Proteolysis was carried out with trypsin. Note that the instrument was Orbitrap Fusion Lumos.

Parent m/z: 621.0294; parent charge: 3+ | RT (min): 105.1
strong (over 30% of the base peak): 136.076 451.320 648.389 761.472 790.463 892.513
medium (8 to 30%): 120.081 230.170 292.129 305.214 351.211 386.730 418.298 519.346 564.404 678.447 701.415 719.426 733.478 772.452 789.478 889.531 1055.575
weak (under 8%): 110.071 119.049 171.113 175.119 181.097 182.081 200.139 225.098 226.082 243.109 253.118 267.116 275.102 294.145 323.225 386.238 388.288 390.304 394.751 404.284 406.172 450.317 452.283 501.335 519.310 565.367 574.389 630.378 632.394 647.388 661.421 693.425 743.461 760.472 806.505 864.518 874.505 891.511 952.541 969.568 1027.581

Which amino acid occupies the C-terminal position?
Lysine (K).

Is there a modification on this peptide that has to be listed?
Yes. What should be reported: a TMTpro tag on the N-terminus and a TMTpro tag on K10.

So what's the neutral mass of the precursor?
The calculation (m/z − 1.00728) × 3 returns 1860.066 Da.

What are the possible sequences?
(+304.21)-LTELMYQNLK(+304.21)
ID confidence: 0.99

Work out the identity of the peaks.
y1 +K(+304.21) 451.320
y2 +L 564.404
y3 +N 678.447
y4 +Q 806.505
y5 +Y 969.568
b1 +(+304.21)-L 418.298
b2 +T 519.346
b3 +E 648.389
b4 +L 761.472
b5 +M 892.513
b6 +Y 1055.575
y3-NH3 661.421
y4-NH3 789.478
y5-NH3 952.541
b2-H2O 501.335
b3-H2O 630.378
b4-H2O 743.461
b5-H2O 874.505
a1 390.304
a4 733.478
a5 864.518
a6 1027.581
internal-QN 243.109
internal-YQ 292.129
internal-YQN 406.172
imm Y 136.076
intact tag 305.214

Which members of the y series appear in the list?
y1, y2, y3, y4 and y5.